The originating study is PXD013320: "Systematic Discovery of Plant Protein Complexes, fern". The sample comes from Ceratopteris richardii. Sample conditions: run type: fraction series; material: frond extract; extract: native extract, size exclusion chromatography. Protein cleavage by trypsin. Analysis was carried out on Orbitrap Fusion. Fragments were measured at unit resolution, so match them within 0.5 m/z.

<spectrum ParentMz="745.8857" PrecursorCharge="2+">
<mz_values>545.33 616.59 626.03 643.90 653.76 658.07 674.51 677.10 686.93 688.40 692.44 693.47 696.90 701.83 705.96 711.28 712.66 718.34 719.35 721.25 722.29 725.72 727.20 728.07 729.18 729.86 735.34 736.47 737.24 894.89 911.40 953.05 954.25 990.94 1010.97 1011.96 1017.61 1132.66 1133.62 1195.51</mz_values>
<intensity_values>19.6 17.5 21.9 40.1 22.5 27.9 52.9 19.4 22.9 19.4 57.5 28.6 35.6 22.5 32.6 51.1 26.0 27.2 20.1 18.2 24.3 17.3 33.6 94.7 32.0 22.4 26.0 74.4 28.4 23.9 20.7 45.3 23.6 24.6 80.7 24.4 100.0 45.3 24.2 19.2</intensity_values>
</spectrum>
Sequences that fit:
#1 VSTADPDLFWALR, probability 0.90
Modifications: none
Calculated mass: 1489.7565 Da
Mass error: +0.2 ppm
Share of listed intensity explained: 24%
Bonds covered: 4 of 12
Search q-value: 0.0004
Protein: FAD-binding PCMH-type domain-containing protein (KP509_01G101000, A0A8T2VME2)
Location: 209-221
Protein's organism: Ceratopteris richardii
Measured neutral mass: 1489.757 Da
Residues the ladder does not order: V1-A4, P6-L8, W10-R13
Fragment annotation: {"y4": 545.33, "y5-18": 674.51, "y5": 692.44, "y5 M+1": 693.47, "y8": 1017.61, "y9": 1132.66, "y9 M+1": 1133.62}